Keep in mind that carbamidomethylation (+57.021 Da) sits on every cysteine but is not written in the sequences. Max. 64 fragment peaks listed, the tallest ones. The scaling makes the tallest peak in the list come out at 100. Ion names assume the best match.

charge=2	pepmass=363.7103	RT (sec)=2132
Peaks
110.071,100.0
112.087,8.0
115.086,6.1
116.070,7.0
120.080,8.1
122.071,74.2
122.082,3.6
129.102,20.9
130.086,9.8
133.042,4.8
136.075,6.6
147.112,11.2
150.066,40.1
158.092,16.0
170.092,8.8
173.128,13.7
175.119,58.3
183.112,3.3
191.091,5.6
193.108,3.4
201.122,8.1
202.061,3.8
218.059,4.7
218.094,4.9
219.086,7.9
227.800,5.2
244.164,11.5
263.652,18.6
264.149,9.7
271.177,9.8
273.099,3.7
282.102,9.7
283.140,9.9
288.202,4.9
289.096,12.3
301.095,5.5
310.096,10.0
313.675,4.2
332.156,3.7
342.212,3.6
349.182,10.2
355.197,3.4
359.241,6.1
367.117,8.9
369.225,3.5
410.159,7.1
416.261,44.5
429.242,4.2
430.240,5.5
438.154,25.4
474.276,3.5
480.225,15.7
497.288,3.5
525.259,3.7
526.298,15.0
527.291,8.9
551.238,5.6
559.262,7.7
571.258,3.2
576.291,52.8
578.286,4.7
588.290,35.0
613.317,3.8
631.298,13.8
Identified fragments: y1+ = 147.112 | y2+ = 244.164 | y4+ = 429.242 | y5+ = 526.298 | y5++ = 263.652 | b2+ = 201.122 | b4+ = 355.197 | y1-H2O+ = 129.102 | y1-NH3+ = 130.086 | b2-H2O+ = 183.112 | a2+ = 173.128
Candidates, best first:
1. LSPGQPK	90%
Formula: C32H55N9O10
Monoisotopic mass: 725.4072 Da
Mass error: -1.6 ppm
Bonds covered: 5 of 6
Precursor neutral mass: 725.406 Da
Order not fixed by the main ion series: L1-S2

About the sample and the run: The sample was sourced from Mus musculus. Enzyme used for proteolysis: trypsin. MS instrument: Orbitrap Exploris 480 | fragmentation: HCD.